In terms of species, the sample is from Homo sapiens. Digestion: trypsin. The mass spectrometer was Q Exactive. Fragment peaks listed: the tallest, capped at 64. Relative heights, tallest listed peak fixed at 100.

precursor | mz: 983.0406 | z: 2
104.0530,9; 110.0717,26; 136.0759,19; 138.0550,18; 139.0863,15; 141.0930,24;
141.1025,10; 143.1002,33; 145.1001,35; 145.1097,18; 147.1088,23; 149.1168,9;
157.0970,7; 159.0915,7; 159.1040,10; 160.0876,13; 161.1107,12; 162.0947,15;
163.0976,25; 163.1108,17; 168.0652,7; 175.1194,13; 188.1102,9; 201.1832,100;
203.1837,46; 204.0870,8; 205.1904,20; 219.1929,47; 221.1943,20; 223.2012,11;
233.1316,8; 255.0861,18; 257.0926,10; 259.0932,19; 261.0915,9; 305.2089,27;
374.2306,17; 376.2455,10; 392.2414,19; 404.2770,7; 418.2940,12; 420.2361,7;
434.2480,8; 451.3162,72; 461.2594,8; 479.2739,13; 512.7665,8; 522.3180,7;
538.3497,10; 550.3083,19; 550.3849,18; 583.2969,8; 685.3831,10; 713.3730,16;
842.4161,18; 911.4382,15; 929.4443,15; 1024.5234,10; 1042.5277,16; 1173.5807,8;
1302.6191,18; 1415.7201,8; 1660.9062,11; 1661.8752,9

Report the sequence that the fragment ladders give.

The precursor at m/z 983.0406 with charge 2+ has a neutral mass of 1964.067 Da.

b ladder, starting at 1.007 for a proton, read from the N-terminus:
b1 392.2414: +391.2341 = S with the terminal +304.21
b2 479.2739: +87.0325 = S
b3 550.3083: +71.0344 = A
b4 713.3730: +163.0647 = Y
b5 842.4161: +129.0431 = E
b6 929.4443: +87.0282 = S
b7 1042.5277: +113.0834 = L/I
b8 1173.5807: +131.0530 = M
b9 1302.6191: +129.0384 = E
b10 1415.7201: +113.1010 = L/I
MH+ - H2O - last b ion: 531.34 = an unread stretch

Together the steps give [+304.2054]-SSAYESLMEL(531.34 Da), with each open stretch written as its mass. Any L could be I.

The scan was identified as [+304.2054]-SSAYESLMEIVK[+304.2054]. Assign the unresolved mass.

531.34 = VK[+304.2054] (calculated 531.369)
The peptide's calculated mass is 1964.075 Da.

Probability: 0.99
Explained peaks:
ion	m/z
y1	451.3162
y2	550.3849
b1	392.2414
b2	479.2739
b3	550.3083
b4	713.3730
b5	842.4161
b6	929.4443
b7	1042.5277
b8	1173.5807
b9	1302.6191
b10	1415.7201
b2-H2O	461.2594
b6-H2O	911.4382
b7-H2O	1024.5234
a3	522.3180
a4	685.3831
imm. M	104.0530
imm. Y	136.0759
tag ion	305.2089